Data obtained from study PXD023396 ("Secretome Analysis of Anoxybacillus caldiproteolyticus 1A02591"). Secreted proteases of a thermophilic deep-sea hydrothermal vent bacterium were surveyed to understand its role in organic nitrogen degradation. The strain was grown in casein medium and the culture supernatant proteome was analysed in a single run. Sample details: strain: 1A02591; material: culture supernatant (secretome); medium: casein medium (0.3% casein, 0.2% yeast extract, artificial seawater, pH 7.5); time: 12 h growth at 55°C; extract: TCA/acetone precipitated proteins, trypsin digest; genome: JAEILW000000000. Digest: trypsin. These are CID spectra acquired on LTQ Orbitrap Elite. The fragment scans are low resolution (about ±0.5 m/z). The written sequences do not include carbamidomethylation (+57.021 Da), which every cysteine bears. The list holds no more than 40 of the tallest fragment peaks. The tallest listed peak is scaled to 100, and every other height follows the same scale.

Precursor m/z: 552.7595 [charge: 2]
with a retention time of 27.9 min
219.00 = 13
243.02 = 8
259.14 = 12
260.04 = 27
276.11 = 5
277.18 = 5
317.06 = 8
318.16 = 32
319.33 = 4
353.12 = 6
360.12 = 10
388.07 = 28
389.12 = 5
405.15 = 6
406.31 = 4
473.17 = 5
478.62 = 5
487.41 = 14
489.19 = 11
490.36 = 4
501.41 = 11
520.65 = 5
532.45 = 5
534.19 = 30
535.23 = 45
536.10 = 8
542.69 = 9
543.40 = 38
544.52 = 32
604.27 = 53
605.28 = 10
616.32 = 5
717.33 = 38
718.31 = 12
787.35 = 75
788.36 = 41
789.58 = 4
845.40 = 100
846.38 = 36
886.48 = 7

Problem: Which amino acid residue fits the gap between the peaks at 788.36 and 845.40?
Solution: The two peaks differ by 57.04; this matches glycine (G), residue mass 57.02.

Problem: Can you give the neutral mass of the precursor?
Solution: 1103.504 Da [(m/z − 1.00728) × 2].

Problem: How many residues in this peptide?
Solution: 10 amino acid residues.

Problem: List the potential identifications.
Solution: MQGAIDEANR (confidence 0.99)

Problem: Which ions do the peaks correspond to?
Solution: 243.02 b2-NH3; 260.04 b2; 317.06 b3; 360.12 y3; 388.07 b4; 389.12 b4 13C; 473.17 a5; 487.41 y9(2+); 489.19 y4; 490.36 y4 13C; 543.40 precursor-H2O(2+); 604.27 y5; 605.28 y5 13C; 616.32 b6; 717.33 y6; 718.31 y6 13C; 788.36 y7; 845.40 y8; 846.38 y8 13C

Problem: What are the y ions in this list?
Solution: y3, y4, y5, y6, y7, y8 and y9.

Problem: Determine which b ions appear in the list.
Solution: b2, b3, b4 and b6.

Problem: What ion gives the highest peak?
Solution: m/z: 845.40 | Ion: y8 | Description: the last 8 residues (GAIDEANR), charge 1+

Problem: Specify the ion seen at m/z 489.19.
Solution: The signal at m/z 489.19 is annotated y4: the last 4 residues (EANR), charge 1+.